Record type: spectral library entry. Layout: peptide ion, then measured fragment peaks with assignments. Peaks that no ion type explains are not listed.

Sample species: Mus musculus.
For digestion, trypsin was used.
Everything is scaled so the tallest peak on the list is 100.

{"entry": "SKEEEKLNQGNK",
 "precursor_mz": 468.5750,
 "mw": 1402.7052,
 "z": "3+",
 "moz": [101.107, 102.055, 129.102, 130.086, 147.113, 198.122, 199.107, 216.134, 231.096, 240.134, 241.082, 243.109, 258.144, 259.092, 261.155, 318.176, 327.165, 345.176, 388.136, 401.230, 429.213, 439.563, 446.234, 456.746, 462.568, 462.902, 465.754, 474.220, 521.270, 530.279, 543.251, 560.280, 585.791, 594.794, 603.261, 656.329, 673.361, 731.354, 801.461, 913.461, 930.490],
 "rel_int": [1, 3, 100, 7, 8, 3, 3, 8, 2, 5, 4, 1, 1, 2, 3, 7, 2, 4, 1, 3, 2, 6, 3, 3, 1, 4, 3, 2, 6, 3, 3, 12, 15, 17, 2, 1, 8, 2, 3, 2, 3],
 "annotation": ["imm K", "imm E", "y1-H2O", "y1-NH3", "y1", "b2-H2O", "b2-NH3", "b2", "internal EE-CO", "internal KE-H2O", "internal EE-H2O", "internal NQ", "internal KE", "internal EE", "y2", "y3", "b3-H2O", "b3", "internal EEE", "y7 2+", "y4-NH3", "y11 3+", "y4", "y8-H2O 2+", "p-H2O 3+", "p-NH3 3+", "y8 2+", "b4", "y9-H2O 2+", "y9 2+", "y5-NH3", "y5", "y10-H2O 2+", "y10 2+", "b5", "y6-NH3", "y6", "b6", "y7", "y8-NH3", "y8"]}
Assignment confidence: 0.99

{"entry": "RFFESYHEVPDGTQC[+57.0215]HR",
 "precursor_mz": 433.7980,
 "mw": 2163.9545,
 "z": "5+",
 "moz": [101.071, 102.055, 110.072, 112.087, 120.081, 136.076, 175.119, 276.182, 292.126, 304.177, 312.174, 324.144, 351.159, 370.666, 371.163, 379.671, 388.160, 423.249, 428.179, 437.185, 451.244, 472.209, 476.705, 484.224, 485.712, 517.204, 535.249, 539.739, 548.746, 580.287, 583.240, 598.278, 600.264, 758.337, 783.365, 812.372, 830.379, 873.363],
 "rel_int": [8, 26, 52, 7, 100, 34, 33, 17, 11, 55, 17, 12, 6, 9, 7, 17, 6, 17, 7, 15, 35, 30, 9, 17, 19, 10, 6, 8, 33, 8, 10, 9, 26, 12, 10, 6, 21, 10],
 "annotation": ["imm Q", "imm E", "imm H", "imm R-NH3", "imm F", "imm Y", "y1", "a2", "y4-NH3 2+", "b2", "y2", "y8 3+", "y5 2+", "y6-H2O 2+", "y6-NH3 2+", "y6 2+", "internal SYH", "a3", "y7-H2O 2+", "y7 2+", "b3", "y3", "y8-H2O 2+", "b7 2+", "y8 2+", "internal ESYH", "y9 2+", "b8-H2O 2+", "b8 2+", "b4", "y4-NH3", "b9 2+", "y4", "y6", "b13 2+", "b6-H2O", "b6", "y7"]}
Assignment confidence: 0.99

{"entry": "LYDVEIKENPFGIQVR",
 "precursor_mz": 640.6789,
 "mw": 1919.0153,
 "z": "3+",
 "moz": [101.071, 102.055, 120.081, 136.076, 175.119, 187.107, 201.124, 215.103, 229.118, 242.185, 249.159, 274.188, 277.154, 279.098, 299.173, 342.203, 344.145, 378.165, 392.180, 402.246, 408.742, 457.227, 507.209, 515.329, 572.351, 594.332, 620.292, 650.872, 651.378, 706.383, 715.391, 719.424, 756.416, 764.931, 813.433, 816.471, 822.440, 822.942, 903.966, 913.489, 930.515, 1041.549, 1059.558, 1104.561, 1170.622, 1187.654, 1300.740],
 "rel_int": [3, 3, 38, 100, 17, 19, 3, 18, 9, 7, 72, 3, 16, 8, 2, 3, 29, 3, 19, 10, 5, 4, 5, 3, 36, 15, 5, 8, 9, 8, 7, 14, 3, 9, 3, 54, 16, 18, 5, 2, 25, 2, 36, 5, 4, 21, 3],
 "annotation": ["imm Q", "imm E", "imm F", "imm Y", "y1", "internal DV-CO", "internal VE-CO", "internal DV", "internal VE", "internal IK", "a2", "y2", "b2", "internal YD", "internal GIQ", "internal VEI", "internal DVE", "internal YDV", "b3", "y3", "y7 2+", "internal DVEI", "internal YDVE", "y4", "y5", "y10 2+", "b5", "y11 2+", "y11 2+ isotope", "y12-H2O 2+", "y12 2+", "y6", "y13-NH3 2+", "y13 2+", "y14-H2O 2+", "y7", "y14 2+", "y14 2+ isotope", "y15 2+", "y8-NH3", "y8", "y9-H2O", "y9", "b9", "y10-NH3", "y10", "y11"]}
Assignment confidence: 0.99